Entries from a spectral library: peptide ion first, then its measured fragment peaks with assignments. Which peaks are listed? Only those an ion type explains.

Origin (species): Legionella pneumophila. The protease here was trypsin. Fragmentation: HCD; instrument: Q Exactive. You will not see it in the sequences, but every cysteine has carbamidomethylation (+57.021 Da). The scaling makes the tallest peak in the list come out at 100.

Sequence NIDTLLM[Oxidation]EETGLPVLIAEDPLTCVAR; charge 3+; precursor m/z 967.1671
169.133|29 [internal-PV-CO], 175.119|7 [y(1)], 183.149|3 [internal-LP-CO], 185.128|5 [internal-IA]
197.128|37 [internal-PV], 199.180|6 [internal-LL-CO], 200.139|15 [a(2)], 201.087|3 [internal-AE]
211.144|5 [internal-LP], 227.175|6 [internal-LL], 228.134|10 [b(2)], 246.156|7 [y(2)]
310.212|30 [internal-LPV], 312.191|19 [internal-PLT], 316.114|4 [internal-AED], 343.161|4 [b(3)]
345.224|3 [y(3)], 397.281|6 [internal-VLIA], 408.723|5 [y(7)^2], 423.296|7 [internal-LPVL]
426.198|4 [b(4)-H2O], 444.209|6 [b(4)], 494.334|4 [internal-PVLIA], 505.255|8 [y(4)]
539.282|6 [b(5)-H2O], 557.293|7 [b(5)], 606.303|11 [y(5)], 670.377|9 [b(6)]
719.387|4 [y(6)], 816.439|100 [y(7)], 931.466|30 [y(8)], 1042.497|3 [y(9)-H2O]
1060.509|39 [y(9)], 1075.498|4 [b(9)], 1131.546|51 [y(10)], 1215.556|7 [b(11)-H2O]
1233.566|11 [b(11)], 1244.630|24 [y(11)], 1328.640|7 [b(12)-H2O], 1329.634|7 [b(12)-NH3]
1346.651|19 [b(12)], 1357.714|8 [y(12)], 1553.835|6 [y(14)]
Assignment confidence: secure

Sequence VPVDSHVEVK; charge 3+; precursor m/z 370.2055
110.072|19 [imm. H], 129.103|32 [y(1)-H2O], 130.087|19 [y(1)-NH3], 147.113|29 [y(1)]
169.134|100 [a(2)], 197.129|32 [b(2)], 229.119|5 [internal-VE], 246.182|31 [y(2)]
306.180|5 [y(5)^2], 312.156|13 [internal-PVD], 337.182|20 [y(9)^3], 340.125|7 [internal-DSH]
349.696|10 [y(6)^2], 357.214|10 [y(3)-H2O], 375.224|6 [y(3)], 407.209|18 [y(7)^2]
439.194|13 [internal-VDSH], 456.743|12 [y(8)^2], 474.293|14 [y(4)], 505.270|11 [y(9)^2]
536.247|8 [internal-PVDSH], 611.351|5 [y(5)], 698.384|15 [y(6)], 795.400|5 [y(7)-H2O]
813.412|62 [y(7)], 912.481|17 [y(8)]
Assignment confidence: secure

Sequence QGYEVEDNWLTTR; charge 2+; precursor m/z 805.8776
101.071|11 [a(1)], 102.055|16 [imm. E], 136.076|72 [imm. Y], 158.093|6 [a(2)]
159.092|8 [imm. W], 168.077|19 [b(2)-H2O], 175.119|14 [y(1)], 186.087|22 [b(2)]
201.123|13 [internal-EV-CO], 221.092|5 [internal-GY], 229.118|9 [internal-EV], 276.166|13 [y(2)]
293.113|34 [internal-YE], 331.140|6 [b(3)-H2O], 332.124|29 [b(3)-NH3], 349.150|27 [b(3)]
350.134|5 [internal-GYE], 377.214|36 [y(3)], 392.181|7 [internal-YEV], 460.182|18 [b(4)-H2O]
461.167|38 [b(4)-NH3], 478.193|13 [b(4)], 490.298|20 [y(4)], 560.236|9 [b(5)-NH3]
676.376|14 [y(5)], 790.421|35 [y(6)], 796.871|64 [precursor-H2O^2], 803.322|7 [b(7)-H2O]
905.447|49 [y(7)], 1016.478|7 [y(8)-H2O], 1034.490|100 [y(8)], 1133.558|51 [y(9)]
1244.591|5 [y(10)-H2O], 1262.602|30 [y(10)], 1425.664|13 [y(11)], 1482.685|7 [y(12)]
Assignment confidence: secure

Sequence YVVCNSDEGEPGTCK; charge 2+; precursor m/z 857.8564
133.043|4 [imm. C(cam)], 136.076|20 [imm. Y], 147.113|3 [y(1)], 232.111|3 [internal-VC-CO]
235.144|55 [a(2)], 260.106|14 [internal-VC], 263.139|59 [b(2)], 275.081|6 [internal-CN]
307.143|10 [y(2)], 362.113|2 [internal-CNS], 362.207|10 [b(3)], 374.149|4 [internal-VCN]
408.191|3 [y(3)], 416.160|4 [internal-PGTC], 465.212|4 [y(4)], 477.140|3 [internal-CNSD]
522.238|2 [b(4)], 544.254|11 [y(5)-H2O], 562.265|100 [y(5)], 668.251|2 [y(12)-H2O^2]
673.297|2 [y(6)-H2O], 677.257|2 [y(12)^2], 691.308|3 [y(6)], 748.329|15 [y(7)]
877.372|10 [y(8)], 992.399|11 [y(9)], 1061.420|2 [y(10)-H2O], 1079.431|17 [y(10)]
1175.463|2 [y(11)-H2O], 1176.449|4 [y(11)-NH3], 1193.474|21 [y(11)], 1336.480|4 [y(12)-NH3]
1353.504|20 [y(12)], 1452.572|13 [y(13)]
Assignment confidence: secure

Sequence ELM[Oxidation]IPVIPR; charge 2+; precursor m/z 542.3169
169.134|3 [internal-PV-CO], 175.119|2 [y(1)], 197.128|6 [internal-PV], 215.139|10 [a(2)]
225.123|2 [b(2)-H2O], 233.132|8 [internal-LM[Oxidation]-CO], 243.134|3 [b(2)], 255.145|6 [y(2)-NH3]
261.127|4 [internal-LM[Oxidation]], 272.171|11 [y(2)], 291.192|5 [y(5)^2], 310.212|2 [internal-IPV]
326.171|2 [b(3)-CH4SO], 372.158|61 [b(3)-H2O], 385.255|4 [y(3)], 390.169|15 [b(3)]
457.248|2 [internal-M[Oxidation]IPV], 484.324|4 [y(4)], 485.242|1 [b(4)-H2O], 510.315|1 [precursor-CH4SO^2]
564.350|1 [y(5)-NH3], 581.377|100 [y(5)], 694.461|14 [y(6)], 777.498|5 [y(7)-CH4SO]
841.497|6 [y(7)]
Assignment confidence: secure

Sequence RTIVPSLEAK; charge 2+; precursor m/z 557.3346
102.055|27 [imm. E], 129.102|100 [y(1)-H2O], 130.086|41 [y(1)-NH3], 147.113|86 [y(1)]
200.139|14 [y(2)-H2O], 201.123|20 [y(2)-NH3], 218.150|88 [y(2)], 329.182|20 [y(3)-H2O]
347.192|19 [y(3)], 427.219|13 [internal-PSLE], 470.309|34 [b(4)], 548.330|12 [precursor-H2O^2]
636.383|16 [b(6)-H2O], 644.361|13 [y(6)], 654.393|26 [b(6)], 739.483|18 [a(7)]
767.477|40 [b(7)], 868.525|24 [a(8)], 896.520|93 [b(8)], 939.561|16 [a(9)]
967.557|38 [b(9)]
Assignment confidence: secure